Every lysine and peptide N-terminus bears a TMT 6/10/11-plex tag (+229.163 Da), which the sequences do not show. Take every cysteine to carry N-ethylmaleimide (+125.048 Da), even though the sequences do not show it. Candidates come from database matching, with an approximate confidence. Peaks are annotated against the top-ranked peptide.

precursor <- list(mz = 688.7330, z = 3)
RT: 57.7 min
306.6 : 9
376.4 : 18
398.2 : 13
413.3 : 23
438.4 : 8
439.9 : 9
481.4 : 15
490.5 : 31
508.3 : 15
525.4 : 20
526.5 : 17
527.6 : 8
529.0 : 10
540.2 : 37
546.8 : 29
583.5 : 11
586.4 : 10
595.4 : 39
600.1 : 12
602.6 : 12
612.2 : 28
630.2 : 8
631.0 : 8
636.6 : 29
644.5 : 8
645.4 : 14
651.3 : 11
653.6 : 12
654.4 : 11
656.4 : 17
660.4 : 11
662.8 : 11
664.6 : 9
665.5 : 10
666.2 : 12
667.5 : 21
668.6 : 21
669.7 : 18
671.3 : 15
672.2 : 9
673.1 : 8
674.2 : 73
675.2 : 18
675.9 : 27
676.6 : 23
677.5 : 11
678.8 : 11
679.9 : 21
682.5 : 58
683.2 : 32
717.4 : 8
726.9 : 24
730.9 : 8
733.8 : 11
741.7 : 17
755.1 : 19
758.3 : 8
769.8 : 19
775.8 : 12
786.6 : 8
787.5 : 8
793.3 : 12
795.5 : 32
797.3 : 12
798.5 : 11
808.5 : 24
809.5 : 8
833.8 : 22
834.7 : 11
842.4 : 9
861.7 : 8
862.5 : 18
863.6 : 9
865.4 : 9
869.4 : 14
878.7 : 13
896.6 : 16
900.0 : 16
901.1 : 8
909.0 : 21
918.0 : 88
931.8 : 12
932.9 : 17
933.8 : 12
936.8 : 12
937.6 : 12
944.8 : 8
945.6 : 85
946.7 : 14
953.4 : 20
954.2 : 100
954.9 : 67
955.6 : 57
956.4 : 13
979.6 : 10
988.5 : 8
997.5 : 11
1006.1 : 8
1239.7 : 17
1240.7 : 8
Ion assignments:
y4 525.4
y5 612.2
y8 954.2
y13(2+) 741.7
y14(2+) 769.8
y16(2+) 869.4
b2 398.2
b4 583.5
b5 682.5
b6 795.5
b7 896.6
b8 997.5
b10 1239.7
b12(2+) 726.9
b16(2+) 945.6
b8-H2O(2+) 490.5
b3-H2O or y4-NH3 508.3
b10 isotope 1240.7
Suggested sequence: PAQGVITTLENVSPPRR, 0.99
Modified residues: only the fixed ones
Elemental formula: C87[13C]4H155N26[15N]O27
Calculated monoisotopic mass: 2063.1690 Da
Cleavages seen: 13 of 16
From protein: Fibronectin (Fn1, P11276)
Residues: 1893-1909
Organism: Mus musculus
Precursor neutral mass: 2063.177 Da
Residues whose order the peaks leave open: N11-V12, P14-R16

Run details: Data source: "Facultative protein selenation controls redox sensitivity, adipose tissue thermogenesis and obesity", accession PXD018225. Species: Mus musculus. For digestion, trypsin was used. Recorded with CID fragmentation (instrument: LTQ Orbitrap Velos). Fragments were measured at unit resolution, so match them within 0.5 m/z.